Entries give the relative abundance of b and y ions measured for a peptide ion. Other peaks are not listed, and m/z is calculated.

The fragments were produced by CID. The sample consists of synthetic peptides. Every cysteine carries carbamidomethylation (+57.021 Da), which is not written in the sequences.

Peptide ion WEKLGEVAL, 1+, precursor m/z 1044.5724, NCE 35
842.441   100 "b7",
913.478   90 "b8",
729.451   35 "y7",
743.372   32 "b6",
557.308   19 "b4",
601.356   5 "y6",
614.330   5 "b5",
444.224   4 "b3",
316.129   3 "b2",
858.493   2 "y8"

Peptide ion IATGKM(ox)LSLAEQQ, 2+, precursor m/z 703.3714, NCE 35
931.528   100 "b9",
1002.565   77 "b10",
630.337   73 "b12++",
611.311   64 "y11++",
1131.608   60 "b11",
475.215   56 "y4",
731.412   52 "b7",
675.331   49 "y6",
818.444   36 "b8",
588.299   31 "y5",
1259.666   28 "b12",
566.308   20 "b11++",
275.135   16 "y2",
404.178   15 "y3",
1120.567   10 "y10",
618.328   9 "b6",
646.829   9 "y12++",
471.293   7 "b5",
501.786   6 "b10++",
788.415   6 "y7",
935.450   6 "y8",
560.787   5 "y10++",
286.176   4 "b3",
466.268   4 "b9++",
1063.545   2 "y9",
1221.614   2 "y11",
343.198   1 "b4",
409.726   1 "b8++"

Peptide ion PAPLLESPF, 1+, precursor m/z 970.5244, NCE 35
708.393   100 "b7",
802.435   63 "y7",
621.361   34 "b6",
492.318   20 "b5",
379.234   9 "b4",
805.445   8 "b8",
350.171   2 "y3",
479.214   2 "y4",
592.298   2 "y5",
873.472   2 "y8"

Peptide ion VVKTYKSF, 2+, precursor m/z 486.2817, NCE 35
387.213   100 "y6++",
773.419   52 "y6",
645.324   46 "y5",
403.742   27 "b7++",
719.445   27 "b6",
253.118   23 "y2",
381.213   23 "y3",
436.747   22 "y7++",
428.287   17 "b4",
199.144   16 "b2",
327.239   15 "b3",
544.277   15 "y4",
323.166   12 "y5++",
166.086   11 "y1",
806.477   7 "b7",
591.350   6 "b5",
360.226   3 "b6++",
296.179   2 "b5++",
872.488   2 "y7"

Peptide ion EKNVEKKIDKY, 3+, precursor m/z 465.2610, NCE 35
397.742   100 "y6++",
606.851   70 "b10++",
568.819   40 "y9++",
182.081   20 "y1",
333.695   10 "y5++",
542.803   10 "b9++"

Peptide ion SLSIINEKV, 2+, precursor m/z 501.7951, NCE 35
802.467   100 "y7",
602.351   35 "y5",
443.256   31 "b8++",
201.123   30 "b2",
489.267   21 "y4",
885.504   21 "b8",
401.239   14 "b4",
715.435   14 "y6",
514.324   12 "b5",
757.409   9 "b7",
288.155   8 "b3",
246.181   4 "y2",
375.224   3 "y3",
458.279   2 "y8++",
628.366   2 "b6"

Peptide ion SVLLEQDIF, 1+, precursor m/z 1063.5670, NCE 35
898.488   100 "b8",
785.404   39 "b7",
670.377   7 "b6",
522.256   6 "y4",
877.467   6 "y7",
542.318   5 "b5",
764.383   5 "y6",
413.276   3 "b4",
651.298   2 "y5"

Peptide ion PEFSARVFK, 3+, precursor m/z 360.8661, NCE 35
427.748   100 "y7++",
492.269   56 "y8++",
227.103   18 "b2",
394.208   13 "b7++",
467.743   12 "b8++",
344.674   9 "b6++",
707.420   5 "y6",
147.113   4 "y1",
787.410   4 "b7",
294.181   3 "y2",
354.214   3 "y6++",
532.240   3 "b5",
620.388   3 "y5",
310.698   2 "y5++",
374.171   2 "b3",
393.250   2 "y3",
461.203   2 "b4",
688.341   1 "b6"

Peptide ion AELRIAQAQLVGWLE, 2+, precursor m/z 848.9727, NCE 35
718.904   100 "b13++",
1193.700   99 "b11",
775.446   89 "b14++",
1094.632   31 "b10",
981.548   26 "b9",
782.452   20 "b7",
716.398   17 "y6",
654.393   16 "b6",
504.245   15 "y4",
603.314   14 "y5",
1250.722   14 "b12",
1436.801   13 "b13",
915.493   9 "y8",
261.145   8 "y2",
625.864   7 "b12++",
1043.552   7 "y9",
583.356   6 "b5",
597.354   6 "b11++",
470.272   5 "b4",
748.933   5 "y13++",
547.819   4 "b10++",
447.224   3 "y3",
1114.589   3 "y10",
813.454   2 "y14++",
853.489   2 "b8",
1227.673   2 "y11",
692.391   1 "y12++"

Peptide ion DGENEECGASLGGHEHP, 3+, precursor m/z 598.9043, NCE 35
747.307   100 "y14++",
561.243   82 "y11++",
625.765   56 "y12++",
840.321   52 "b16++",
545.184   39 "b5",
690.286   39 "y13++",
481.228   21 "y10++",
633.274   15 "y6",
576.253   13 "y5",
302.098   12 "b3",
417.199   11 "y8++",
811.829   11 "y15++",
519.231   8 "y4",
452.717   7 "y9++",
674.226   7 "b6",
416.141   6 "b4",
833.390   6 "y8",
317.141   5 "y6++",
373.683   5 "y7++",
707.270   4 "b14++",
834.257   4 "b7",
961.449   4 "y10",
173.056   2 "b2",
253.130   2 "y2",
382.172   2 "y3",
771.792   1 "b15++",
962.316   1 "b9"

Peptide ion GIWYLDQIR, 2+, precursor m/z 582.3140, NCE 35
497.261   100 "y7++",
531.289   36 "y4",
807.436   33 "y6",
644.373   27 "y5",
633.340   24 "b5",
989.509   21 "b8",
520.255   13 "b4",
357.192   12 "b3",
993.515   12 "y7",
876.425   10 "b7",
416.262   9 "y3",
288.203   8 "y2",
748.366   6 "b6",
175.119   5 "y1",
553.803   4 "y8++",
322.690   1 "y5++"

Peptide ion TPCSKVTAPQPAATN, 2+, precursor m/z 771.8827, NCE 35
845.419   100 "b8",
698.347   88 "y7",
1070.530   76 "b10",
473.235   64 "y5",
705.856   30 "b14++",
655.332   23 "b13++",
673.334   23 "b6",
870.432   12 "y9",
1309.657   11 "b13",
619.814   9 "b12++",
1238.620   9 "b12",
574.265   7 "b5",
969.500   7 "y10",
535.769   4 "b10++",
601.294   4 "y6",
721.359   4 "y14++",
1184.627   4 "y12",
359.138   3 "b3",
584.295   3 "b11++",
774.381   3 "b7",
942.471   3 "b9",
1097.595   3 "y11",
234.108   2 "y2",
305.146   2 "y3",
446.170   2 "b4",
1167.583   2 "b11",
1344.658   2 "y13",
376.183   1 "y4"